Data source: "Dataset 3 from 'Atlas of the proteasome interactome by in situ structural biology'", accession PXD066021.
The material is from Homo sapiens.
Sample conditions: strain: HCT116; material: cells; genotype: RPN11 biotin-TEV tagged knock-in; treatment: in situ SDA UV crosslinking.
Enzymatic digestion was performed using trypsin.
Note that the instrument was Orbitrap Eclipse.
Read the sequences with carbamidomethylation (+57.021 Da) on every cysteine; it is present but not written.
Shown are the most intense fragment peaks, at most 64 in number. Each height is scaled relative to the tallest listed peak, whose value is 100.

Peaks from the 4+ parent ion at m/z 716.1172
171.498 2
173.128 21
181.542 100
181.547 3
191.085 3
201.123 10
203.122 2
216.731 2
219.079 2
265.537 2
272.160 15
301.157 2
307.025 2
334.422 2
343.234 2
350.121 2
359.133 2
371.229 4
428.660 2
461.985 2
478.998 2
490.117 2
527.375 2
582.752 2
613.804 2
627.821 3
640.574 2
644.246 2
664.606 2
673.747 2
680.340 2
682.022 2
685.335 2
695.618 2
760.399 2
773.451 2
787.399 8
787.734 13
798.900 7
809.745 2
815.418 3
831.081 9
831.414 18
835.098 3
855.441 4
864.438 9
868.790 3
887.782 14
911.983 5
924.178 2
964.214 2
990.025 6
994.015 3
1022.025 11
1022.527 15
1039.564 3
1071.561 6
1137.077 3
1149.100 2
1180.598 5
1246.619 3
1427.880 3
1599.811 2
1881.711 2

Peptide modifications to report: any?
Yes, record oxidation on M23.

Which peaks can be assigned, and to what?
627.82 (y10++), 685.34 (y11++), 798.90 (y14++), 855.44 (y15++), 911.98 (y16++), 1022.03 (y18++), 1071.56 (y19++), 1137.08 (y20++), 1180.60 (y21++), 787.40 (y21+++), 831.08 (y22+++), 887.78 (y24+++), 201.12 (b2), 272.16 (b3), 371.23 (b4), 990.03 (y18-CH4SO++), 1039.56 (y19-CH4SO++), 173.13 (a2), 343.23 (a4), 350.12 (int. MSM), 787.73 (y21+++ iso1), 831.41 (y22+++ iso1), 1022.53 (y18++ iso1)

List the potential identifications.
SLAVMSMVGYILGLGDRHPSNLM(ox)LDR
Posterior probability: 0.99
Not ruled out: n/a

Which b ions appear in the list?
b2, b3 and b4.

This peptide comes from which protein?
Serine/threonine-protein kinase mTOR (MTOR, P42345), residues 2323 to 2348.

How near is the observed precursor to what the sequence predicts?
That is an error of 0.0 ppm, since the calculated m/z is 716.1172.

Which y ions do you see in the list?
y10, y11, y14, y15, y16, y18, y19, y20, y21, y22 and y24.